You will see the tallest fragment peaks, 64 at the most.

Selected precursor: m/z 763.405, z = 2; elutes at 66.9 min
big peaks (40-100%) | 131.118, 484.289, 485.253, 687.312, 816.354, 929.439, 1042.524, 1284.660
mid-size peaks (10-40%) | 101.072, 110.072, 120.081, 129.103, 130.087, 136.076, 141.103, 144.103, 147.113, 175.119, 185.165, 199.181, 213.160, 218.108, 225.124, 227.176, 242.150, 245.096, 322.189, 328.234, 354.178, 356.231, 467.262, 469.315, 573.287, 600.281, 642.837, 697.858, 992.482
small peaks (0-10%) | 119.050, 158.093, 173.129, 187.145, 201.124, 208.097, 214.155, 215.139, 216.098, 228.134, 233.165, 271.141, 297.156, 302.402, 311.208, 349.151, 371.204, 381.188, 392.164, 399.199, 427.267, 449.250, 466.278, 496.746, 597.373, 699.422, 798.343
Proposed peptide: LQK(+114.04)LLESDYFR, probability 99%
PTMs: a diglycine remnant of ubiquitin on K3
Molecular formula: C69H108N18O21
Calculated mass: 1524.7936 Da
Protein match: ERO1-like protein alpha (ERO1A, Q96HE7)
Protein positions: 65-75
Measured neutral mass: 1524.795 Da
Order taken from the database: L1-Q2
Marked peaks: 929.439 y(7); 1042.524 y(8); 816.354 y(6); 484.289 b(3); 485.253 y(3); 687.312 y(5); 1284.660 y(9); 199.181 internal-LL-CO; 120.081 Imm-F; 242.150 b(2); 175.119 y(1); 225.124 b(2)-NH3; 136.076 Imm-Y; 356.231 internal-K(+114.04)L; 697.858 y(10)-H2O++; 227.176 internal-LL; 467.262 b(3)-NH3; 642.837 y(9)++; 322.189 y(2); 101.072 Imm-Q; 469.315 internal-K(+114.04)LL; 600.281 y(4); 328.234 internal-K(+114.04)L-CO; 597.373 b(4); 158.093 y(1)-NH3; 466.278 b(3)-H2O; 798.343 y(6)-H2O; 371.204 internal-QK(+114.04); 214.155 a(2)

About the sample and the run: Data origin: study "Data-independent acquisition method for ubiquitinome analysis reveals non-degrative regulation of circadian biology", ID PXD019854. The specimen is from Homo sapiens. The sample: strain: U2OS; material: cells; treatment: MG132 (proteasome inhibitor); dose: 10 µM; time: 4 h; medium: DMEM with 10% fetal bovine serum; extract: diGly (K-ε-GG) antibody enrichment; fraction: pool P1. Protein cleavage by trypsin. How were the spectra acquired? On Q Exactive, using HCD.